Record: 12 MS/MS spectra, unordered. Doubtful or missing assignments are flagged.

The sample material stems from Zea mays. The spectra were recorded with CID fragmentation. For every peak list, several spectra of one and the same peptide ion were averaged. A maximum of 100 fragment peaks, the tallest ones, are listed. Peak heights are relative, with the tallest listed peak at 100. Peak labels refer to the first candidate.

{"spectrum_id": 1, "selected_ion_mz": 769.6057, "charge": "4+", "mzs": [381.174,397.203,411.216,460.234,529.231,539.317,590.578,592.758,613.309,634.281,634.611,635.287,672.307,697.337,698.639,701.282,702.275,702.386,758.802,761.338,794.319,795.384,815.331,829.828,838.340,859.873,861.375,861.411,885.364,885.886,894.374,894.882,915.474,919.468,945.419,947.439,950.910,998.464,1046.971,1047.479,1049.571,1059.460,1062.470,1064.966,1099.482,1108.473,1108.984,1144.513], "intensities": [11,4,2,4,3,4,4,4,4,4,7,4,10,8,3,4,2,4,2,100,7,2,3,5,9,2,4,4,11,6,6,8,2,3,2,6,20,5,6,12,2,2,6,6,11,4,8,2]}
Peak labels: 460.234 -> y4 | 761.338 -> y7 | 381.174 -> y7^2+ | 947.439 -> y9 | 1062.470 -> y10 | 592.758 -> b9^2+ | 701.282 -> b11^2+ | 758.802 -> b12^2+ | 794.319 -> b13^2+ | 894.374 -> b15^2+ | 950.910 -> b16^2+ | 634.281 -> b16^3+ | 1064.966 -> b18^2+ | 1108.473 -> b19^2+ | 697.337 -> y7-64 | 885.364 -> b15-18^2+ | 998.464 -> b17-18^2+ | 1099.482 -> b19-18^2+ | 634.611 -> b16^3+ 13C | 894.882 -> b15^2+ 13C | 1108.984 -> b19^2+ 13C
Peptide: LHFHDC[+57.0215]FVQGC[+57.0215]DASLLLDSVPGM[+15.9949]PSEK (highly likely, 90%)

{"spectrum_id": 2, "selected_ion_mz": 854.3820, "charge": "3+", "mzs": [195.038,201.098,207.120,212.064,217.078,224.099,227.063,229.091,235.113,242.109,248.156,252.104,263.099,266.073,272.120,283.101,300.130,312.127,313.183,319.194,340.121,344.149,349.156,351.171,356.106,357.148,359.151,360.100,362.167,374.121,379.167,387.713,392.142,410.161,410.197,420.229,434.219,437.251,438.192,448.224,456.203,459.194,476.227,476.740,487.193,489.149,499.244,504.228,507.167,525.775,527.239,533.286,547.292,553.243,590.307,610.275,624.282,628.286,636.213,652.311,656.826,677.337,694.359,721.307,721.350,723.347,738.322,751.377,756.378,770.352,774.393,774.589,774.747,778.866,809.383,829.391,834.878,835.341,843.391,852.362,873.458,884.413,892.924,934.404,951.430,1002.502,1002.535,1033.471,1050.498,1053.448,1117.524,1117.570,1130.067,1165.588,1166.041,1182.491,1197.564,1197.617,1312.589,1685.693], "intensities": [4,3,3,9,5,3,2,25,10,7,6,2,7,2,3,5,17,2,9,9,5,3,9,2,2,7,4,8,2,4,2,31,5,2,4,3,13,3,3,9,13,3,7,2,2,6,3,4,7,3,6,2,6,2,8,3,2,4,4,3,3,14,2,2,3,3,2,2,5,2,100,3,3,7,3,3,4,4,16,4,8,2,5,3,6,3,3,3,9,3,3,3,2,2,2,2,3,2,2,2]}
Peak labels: 248.156 -> y2 | 319.194 -> y3 | 434.219 -> y4 | 533.286 -> y5 | 590.307 -> y6 | 677.337 -> y7 | 774.393 -> y8 | 873.458 -> y9 | 1002.502 -> y10 | 1117.524 -> y11 | 1166.041 -> y22^2+ | 1053.448 -> b10 | 527.239 -> b10^2+ | 756.378 -> y8-18 | 489.149 -> b5-17 | 1182.491 -> b11-18 | 224.099 -> int. PSG-18 | 242.109 -> int. PSG | 272.120 -> int. GVD | 356.106 -> int. EDE-18 | 359.151 -> int. SGVD | 360.100 -> int. DED | 362.167 -> int. VFD | 374.121 -> int. EDE | 392.142 -> int. FDE | 456.203 -> int. PSGVD | 507.167 -> int. FDED
Peptide: N[+0.9840]N[+0.9840]AGFPHN[+0.9840]VVFDEDEVPSGVDATK (almost certain, 99%)

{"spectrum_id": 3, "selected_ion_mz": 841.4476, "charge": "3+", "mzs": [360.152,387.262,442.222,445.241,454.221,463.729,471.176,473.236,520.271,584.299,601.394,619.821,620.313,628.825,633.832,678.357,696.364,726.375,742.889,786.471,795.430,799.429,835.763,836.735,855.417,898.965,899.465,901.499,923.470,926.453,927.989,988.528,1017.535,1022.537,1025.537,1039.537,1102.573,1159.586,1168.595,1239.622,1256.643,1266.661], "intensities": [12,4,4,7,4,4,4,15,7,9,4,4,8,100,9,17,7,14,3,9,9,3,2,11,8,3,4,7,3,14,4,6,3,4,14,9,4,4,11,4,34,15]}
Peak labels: 387.262 -> y3 | 601.394 -> y5 | 786.471 -> y7 | 901.499 -> y8 | 988.528 -> y9 | 1102.573 -> y10 | 1159.586 -> y11 | 1256.643 -> y12 | 628.825 -> y12^2+ | 678.357 -> y13^2+ | 898.965 -> y17^2+ | 1025.537 -> y20^2+ | 360.152 -> b3 | 473.236 -> b4 | 726.375 -> b7 | 855.417 -> b8 | 926.453 -> b9 | 1039.537 -> b10 | 1266.661 -> b12 | 1239.622 -> y12-17 | 619.821 -> y12-18^2+ | 620.313 -> y12-17^2+ | 445.241 -> a4 | 835.763 -> precursor-17^3+ | 442.222 -> int. EALQ | 454.221 -> int. PGVEA | 471.176 -> int. PGNSD | 899.465 -> y17^2+ 13C
Peptide: LMDLPGVEALQVPGNSDGQTLIVR (almost certain, 99%)

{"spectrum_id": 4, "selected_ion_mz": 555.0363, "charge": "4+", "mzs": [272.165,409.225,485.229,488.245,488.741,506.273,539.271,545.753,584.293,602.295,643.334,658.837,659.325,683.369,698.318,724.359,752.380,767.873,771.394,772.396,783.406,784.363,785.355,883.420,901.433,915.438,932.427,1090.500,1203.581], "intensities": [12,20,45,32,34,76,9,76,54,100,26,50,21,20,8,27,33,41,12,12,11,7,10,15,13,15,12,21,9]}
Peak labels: 272.165 -> y2 | 409.225 -> y3 | 506.273 -> y4 | 643.334 -> y5 | 771.394 -> y6 | 488.245 -> y8^2+ | 1090.500 -> y9 | 545.753 -> y9^2+ | 1203.581 -> y10 | 602.295 -> y10^2+ | 658.837 -> y11^2+ | 724.359 -> y12^2+ | 767.873 -> y13^2+ | 485.229 -> b4 | 584.293 -> b5 | 683.369 -> b6 | 901.433 -> b8 | 752.380 -> b7-18 | 883.420 -> b8-18 | 488.741 -> y8^2+ 13C
Peptide: NLEQVVSMILN[+0.9840]GFQHPHPR (highly likely, 95%)

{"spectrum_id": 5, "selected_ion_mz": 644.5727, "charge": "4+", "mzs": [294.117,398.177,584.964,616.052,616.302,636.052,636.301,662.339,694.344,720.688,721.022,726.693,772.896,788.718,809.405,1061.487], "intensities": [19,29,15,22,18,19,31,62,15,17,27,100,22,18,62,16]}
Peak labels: 662.339 -> y6 | 809.405 -> y7 | 1061.487 -> y9 | 772.896 -> y14^2+ | 584.964 -> y16^3+ | 694.344 -> y19^3+ | 726.693 -> y20^3+ | 788.718 -> y21^3+ | 616.052 -> y22^4+ | 398.177 -> b3 | 616.302 -> y22^4+ 13C
Peptide: NPWPNVDAHSGLLLN[+0.9840]HFGLSETR (highly likely, 85%)

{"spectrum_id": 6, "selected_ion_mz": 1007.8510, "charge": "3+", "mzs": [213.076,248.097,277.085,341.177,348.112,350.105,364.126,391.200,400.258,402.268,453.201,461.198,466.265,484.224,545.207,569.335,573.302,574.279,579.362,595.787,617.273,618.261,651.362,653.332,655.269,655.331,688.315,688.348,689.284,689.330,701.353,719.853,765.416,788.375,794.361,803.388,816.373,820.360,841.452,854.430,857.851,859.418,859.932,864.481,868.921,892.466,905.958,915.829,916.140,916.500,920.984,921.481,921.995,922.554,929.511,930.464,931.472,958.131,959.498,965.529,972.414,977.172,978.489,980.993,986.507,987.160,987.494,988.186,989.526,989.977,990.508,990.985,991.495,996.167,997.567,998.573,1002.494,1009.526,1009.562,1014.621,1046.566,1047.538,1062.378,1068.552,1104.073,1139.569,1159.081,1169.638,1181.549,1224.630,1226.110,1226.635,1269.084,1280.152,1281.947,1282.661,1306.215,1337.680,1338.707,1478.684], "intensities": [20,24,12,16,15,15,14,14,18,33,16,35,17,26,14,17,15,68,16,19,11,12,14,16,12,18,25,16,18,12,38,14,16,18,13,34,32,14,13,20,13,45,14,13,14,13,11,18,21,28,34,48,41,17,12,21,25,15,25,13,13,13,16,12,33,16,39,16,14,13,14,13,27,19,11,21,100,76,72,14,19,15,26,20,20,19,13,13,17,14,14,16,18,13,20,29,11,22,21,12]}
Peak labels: 400.258 -> y3 | 701.353 -> y6 | 788.375 -> y7 | 859.418 -> y8 | 930.464 -> y9 | 595.787 -> y11^2+ | 765.416 -> y14^2+ | 920.984 -> y17^2+ | 989.526 -> y18^2+ | 1224.630 -> y22^2+ | 1337.680 -> y24^2+ | 277.085 -> b2 | 348.112 -> b3 | 461.198 -> b4 | 574.279 -> b5 | 688.348 -> b6 | 816.373 -> b7 | 1181.549 -> b10 | 689.330 -> b12^2+ | 803.388 -> b14^2+ | 859.932 -> b15^2+ | 916.500 -> b16^2+ | 989.977 -> b17^2+ | 1046.566 -> b18^2+ | 1159.081 -> y21-17^2+ | 794.361 -> b14-18^2+ | 980.993 -> b17-18^2+ | 986.507 -> precursor-64^3+ | 921.481 -> y17^2+ 13C | 921.995 -> y17^2+ 13C2
Peptide: M[+15.9949]EALLNQDIHPVDILLM[+15.9949]LAASEGDRPK (almost certain, 99%)

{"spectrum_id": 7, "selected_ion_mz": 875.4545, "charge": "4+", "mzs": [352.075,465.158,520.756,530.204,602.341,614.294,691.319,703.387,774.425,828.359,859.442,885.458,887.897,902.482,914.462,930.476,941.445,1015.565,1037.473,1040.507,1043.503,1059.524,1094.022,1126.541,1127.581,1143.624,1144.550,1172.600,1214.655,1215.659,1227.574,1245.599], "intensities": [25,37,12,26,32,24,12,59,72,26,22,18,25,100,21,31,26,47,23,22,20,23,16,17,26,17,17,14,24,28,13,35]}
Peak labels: 602.341 -> y6 | 703.387 -> y7 | 774.425 -> y8 | 902.482 -> y9 | 1015.565 -> y10 | 1143.624 -> y11 | 1214.655 -> y12 | 1127.581 -> y22^2+ | 914.462 -> b8 | 1043.503 -> b9 | 1144.550 -> b10 | 1245.599 -> b11 | 887.897 -> b16^2+ | 885.458 -> y9-17 | 1126.541 -> b10-18 | 1227.574 -> b11-18 | 614.294 -> b11-18^2+ | 530.204 -> int. PSSEE | 1215.659 -> y12 13C
Peptide: LIVSSHNYETTPSSEELANLVAQIQATGADIVK (highly likely, 90%)

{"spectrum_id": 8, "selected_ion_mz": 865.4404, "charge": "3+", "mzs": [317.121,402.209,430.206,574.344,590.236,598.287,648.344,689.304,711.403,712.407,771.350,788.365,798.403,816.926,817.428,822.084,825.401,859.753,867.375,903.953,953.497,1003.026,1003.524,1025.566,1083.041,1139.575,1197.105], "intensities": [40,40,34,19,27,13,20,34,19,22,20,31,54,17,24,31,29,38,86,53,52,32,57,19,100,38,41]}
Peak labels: 1025.566 -> y9 | 648.344 -> y12^2+ | 816.926 -> y15^2+ | 903.953 -> y17^2+ | 953.497 -> y18^2+ | 1003.026 -> y19^2+ | 1083.041 -> y20^2+ | 1139.575 -> y21^2+ | 317.121 -> b3 | 430.206 -> b4 | 590.236 -> b5 | 689.304 -> b6 | 788.365 -> b7 | 771.350 -> b7-17 | 402.209 -> a4 | 859.753 -> precursor-17^3+ | 817.428 -> y15^2+ 13C | 1003.524 -> y19^2+ 13C
Peptide: MANLC[+57.0215]VVSSHTVNGVAELHSN[+0.9840]ILK (about even, 50%); alternatively MANLC[+57.0215]VVSSHTVN[+0.9840]GVAELHSNILK (about even, 40%)

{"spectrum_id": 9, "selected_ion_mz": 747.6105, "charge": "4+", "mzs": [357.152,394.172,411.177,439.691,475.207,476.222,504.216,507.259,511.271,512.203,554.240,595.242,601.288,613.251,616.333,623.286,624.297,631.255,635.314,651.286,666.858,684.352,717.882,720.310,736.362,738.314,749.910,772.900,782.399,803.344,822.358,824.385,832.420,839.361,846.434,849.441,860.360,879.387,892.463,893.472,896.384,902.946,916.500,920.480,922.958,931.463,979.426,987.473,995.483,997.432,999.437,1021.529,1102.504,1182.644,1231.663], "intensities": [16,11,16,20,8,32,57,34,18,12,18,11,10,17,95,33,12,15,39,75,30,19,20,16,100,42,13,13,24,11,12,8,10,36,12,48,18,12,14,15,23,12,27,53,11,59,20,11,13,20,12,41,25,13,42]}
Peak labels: 394.172 -> y3 | 507.259 -> y4 | 635.314 -> y5 | 736.362 -> y6 | 849.441 -> y7 | 920.480 -> y8 | 1021.529 -> y9 | 511.271 -> y9^2+ | 1231.663 -> y11 | 616.333 -> y11^2+ | 666.858 -> y12^2+ | 902.946 -> y17^2+ | 931.463 -> y18^2+ | 357.152 -> b4 | 504.216 -> b5 | 651.286 -> b6 | 738.314 -> b7 | 839.361 -> b8 | 896.384 -> b9 | 997.432 -> b10 | 832.420 -> y7-17 | 772.900 -> y14-18^2+ | 922.958 -> y18-17^2+ | 987.473 -> y19-17^2+ | 720.310 -> b7-18 | 979.426 -> b10-18 | 476.222 -> a5 | 623.286 -> a6 | 624.297 -> a6 13C
Peptide: PAGMFFSTGTQ[+0.9840]GGGQETTPLTAITQLTHH (almost certain, 98%)

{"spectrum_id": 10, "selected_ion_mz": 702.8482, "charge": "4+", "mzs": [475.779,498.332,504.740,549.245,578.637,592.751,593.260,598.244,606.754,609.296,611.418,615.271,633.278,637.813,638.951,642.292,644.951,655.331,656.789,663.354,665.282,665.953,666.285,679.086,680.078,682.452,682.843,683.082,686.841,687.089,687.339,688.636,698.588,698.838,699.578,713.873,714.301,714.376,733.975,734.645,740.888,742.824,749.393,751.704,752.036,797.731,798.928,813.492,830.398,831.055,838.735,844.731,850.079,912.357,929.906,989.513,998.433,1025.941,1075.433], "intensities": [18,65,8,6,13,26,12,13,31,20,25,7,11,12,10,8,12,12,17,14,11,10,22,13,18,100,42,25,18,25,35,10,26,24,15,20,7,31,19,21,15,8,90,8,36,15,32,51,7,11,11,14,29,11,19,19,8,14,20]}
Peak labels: 498.332 -> y4 | 611.418 -> y5 | 682.452 -> y6 | 813.492 -> y7 | 475.779 -> y8^2+ | 663.354 -> y12^2+ | 713.873 -> y13^2+ | 749.393 -> y14^2+ | 798.928 -> y15^2+ | 578.637 -> y16^3+ | 751.704 -> y20^3+ | 831.055 -> y22^3+ | 850.079 -> y23^3+ | 637.813 -> y23^4+ | 1075.433 -> b9 | 606.754 -> b10^2+ | 929.906 -> b17^2+ | 998.433 -> b18^2+ | 665.953 -> b18^3+ | 740.888 -> y14-17^2+ | 598.244 -> b10-17^2+ | 686.841 -> precursor-64^4+ | 698.588 -> precursor-17^4+ | 666.285 -> b18^3+ 13C | 687.089 -> precursor-64^4+ 13C | 687.339 -> precursor-64^4+ 13C2 | 698.838 -> precursor-17^4+ 13C | 714.376 -> y13^2+ 13C
Peptide: M[+15.9949]IGTHFEENHVATGFGNHMAIPILR (almost certain, 99%)

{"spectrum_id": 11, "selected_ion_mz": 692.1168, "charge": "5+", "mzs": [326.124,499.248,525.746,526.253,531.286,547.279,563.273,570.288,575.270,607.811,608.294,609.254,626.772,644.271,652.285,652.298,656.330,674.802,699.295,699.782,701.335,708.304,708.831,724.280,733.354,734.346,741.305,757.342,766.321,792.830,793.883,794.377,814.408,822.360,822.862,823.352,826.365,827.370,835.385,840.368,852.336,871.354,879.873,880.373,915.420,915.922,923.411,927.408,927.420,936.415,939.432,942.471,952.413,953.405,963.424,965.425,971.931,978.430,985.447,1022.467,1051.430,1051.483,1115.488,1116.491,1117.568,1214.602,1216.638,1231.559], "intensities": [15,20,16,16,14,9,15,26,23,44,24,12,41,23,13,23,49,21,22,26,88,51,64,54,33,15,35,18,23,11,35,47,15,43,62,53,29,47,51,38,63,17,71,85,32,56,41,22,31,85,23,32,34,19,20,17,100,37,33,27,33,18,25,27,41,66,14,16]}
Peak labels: 499.248 -> y4 | 570.288 -> y5 | 733.354 -> y6 | 978.430 -> y8 | 1115.488 -> y9 | 626.772 -> y10^2+ | 822.360 -> y13^2+ | 879.873 -> y14^2+ | 936.415 -> y15^2+ | 971.931 -> y16^2+ | 644.271 -> b12^2+ | 708.304 -> b13^2+ | 871.354 -> y14-17^2+ | 927.420 -> y15-18^2+ | 963.424 -> y16-17^2+ | 699.295 -> b13-18^2+ | 699.782 -> b13-17^2+ | 609.254 -> int. PHSESA | 734.346 -> y6 13C | 822.862 -> y13^2+ 13C | 823.352 -> y13^2+ 13C2 | 880.373 -> y14^2+ 13C | 1116.491 -> y9 13C
Peptide: N[+0.9840]SYVVPHSESADQVAIDIDYHHNMYASHQK (more likely than not, 70%); alternatively NSYVVPHSESADQ[+0.9840]VAIDIDYHHNMYASHQK (less likely, 15%); alternatively NSYVVPHSESADQVAIDIDYHHN[+0.9840]MYASHQK (less likely, 5%)

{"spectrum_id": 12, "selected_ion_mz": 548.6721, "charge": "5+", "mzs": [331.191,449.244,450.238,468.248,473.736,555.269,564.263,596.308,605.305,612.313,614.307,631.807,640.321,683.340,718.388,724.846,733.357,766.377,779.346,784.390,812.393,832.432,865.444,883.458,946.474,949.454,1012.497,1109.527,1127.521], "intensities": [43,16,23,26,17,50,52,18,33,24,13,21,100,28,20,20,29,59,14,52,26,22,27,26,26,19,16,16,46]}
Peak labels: 331.191 -> y3 | 468.248 -> y4 | 605.305 -> y5 | 718.388 -> y6 | 832.432 -> y7 | 946.474 -> y8 | 473.736 -> y8^2+ | 1109.527 -> y9 | 555.269 -> y9^2+ | 640.321 -> y11^2+ | 733.357 -> y12^2+ | 449.244 -> b4 | 596.308 -> b5 | 683.340 -> b6 | 784.390 -> b7 | 883.458 -> b8 | 1012.497 -> b9 | 1127.521 -> b10 | 564.263 -> b10^2+ | 450.238 -> y4-18 | 631.807 -> y11-17^2+ | 724.846 -> y12-17^2+ | 766.377 -> b7-18 | 865.444 -> b8-18
Peptide: PIHTFSTVEDFWGLYNNIHHPSK (almost certain, 99%)